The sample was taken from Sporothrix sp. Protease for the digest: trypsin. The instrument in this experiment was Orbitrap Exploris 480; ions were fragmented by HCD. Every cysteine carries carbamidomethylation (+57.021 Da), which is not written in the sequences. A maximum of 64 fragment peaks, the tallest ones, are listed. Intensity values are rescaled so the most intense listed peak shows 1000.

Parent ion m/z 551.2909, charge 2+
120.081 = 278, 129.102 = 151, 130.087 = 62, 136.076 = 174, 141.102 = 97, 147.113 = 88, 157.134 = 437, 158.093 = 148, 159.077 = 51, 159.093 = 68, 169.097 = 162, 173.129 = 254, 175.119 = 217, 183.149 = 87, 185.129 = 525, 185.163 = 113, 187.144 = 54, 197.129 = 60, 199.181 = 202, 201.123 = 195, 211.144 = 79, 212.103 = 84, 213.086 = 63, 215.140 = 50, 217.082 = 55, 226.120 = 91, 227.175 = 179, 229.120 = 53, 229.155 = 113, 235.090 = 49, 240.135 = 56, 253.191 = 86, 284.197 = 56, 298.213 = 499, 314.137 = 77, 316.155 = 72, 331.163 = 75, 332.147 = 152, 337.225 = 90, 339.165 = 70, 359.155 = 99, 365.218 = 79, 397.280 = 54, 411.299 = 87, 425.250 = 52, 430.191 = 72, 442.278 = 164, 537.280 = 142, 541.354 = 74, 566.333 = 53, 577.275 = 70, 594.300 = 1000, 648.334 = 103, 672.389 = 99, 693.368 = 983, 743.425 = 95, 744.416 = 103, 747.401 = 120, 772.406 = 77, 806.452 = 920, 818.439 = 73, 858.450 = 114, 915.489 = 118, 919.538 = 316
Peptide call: [+43.0058]-SIDAMVPIGR - 0.40
Interpreted peaks:
120.081 = 278 <unknown>, 129.102 = 151 <unknown>, 130.087 = 62 <unknown>, 136.076 = 174 <unknown>, 141.102 = 97 <unknown>, 147.113 = 88 <unknown>, 157.134 = 437 <unknown>, 158.093 = 148 <y1-NH3>, 159.077 = 51 <unknown>, 159.093 = 68 <unknown>, 169.097 = 162 <unknown>, 173.129 = 254 <unknown>, 175.119 = 217 <y1>, 183.149 = 87 <unknown>, 185.129 = 525 <unknown>, 185.163 = 113 <unknown>, 187.144 = 54 <unknown>, 197.129 = 60 <unknown>, 199.181 = 202 <unknown>, 201.123 = 195 <unknown>, 211.144 = 79 <unknown>, 212.103 = 84 <unknown>, 213.086 = 63 <unknown>, 215.140 = 50 <unknown>, 217.082 = 55 <unknown>, 226.120 = 91 <b2-H2O>, 227.175 = 179 <unknown>, 229.120 = 53 <unknown>, 229.155 = 113 <unknown>, 235.090 = 49 <unknown>, 240.135 = 56 <unknown>, 253.191 = 86 <unknown>, 284.197 = 56 <unknown>, 298.213 = 499 <unknown>, 314.137 = 77 <unknown>, 316.155 = 72 <unknown>, 331.163 = 75 <a3>, 332.147 = 152 <unknown>, 337.225 = 90 <unknown>, 339.165 = 70 <unknown>, 359.155 = 99 <b3>, 365.218 = 79 <unknown>, 397.280 = 54 <unknown>, 411.299 = 87 <unknown>, 425.250 = 52 <y4-NH3>, 430.191 = 72 <b4>, 442.278 = 164 <y4>, 537.280 = 142 <unknown>, 541.354 = 74 <y5>, 566.333 = 53 <unknown>, 577.275 = 70 <unknown>, 594.300 = 1000 <unknown>, 648.334 = 103 <unknown>, 672.389 = 99 <y6>, 693.368 = 983 <unknown>, 743.425 = 95 <y7>, 744.416 = 103 <unknown>, 747.401 = 120 <unknown>, 772.406 = 77 <unknown>, 806.452 = 920 <unknown>, 818.439 = 73 <unknown>, 858.450 = 114 <y8>, 915.489 = 118 <unknown>, 919.538 = 316 <unknown>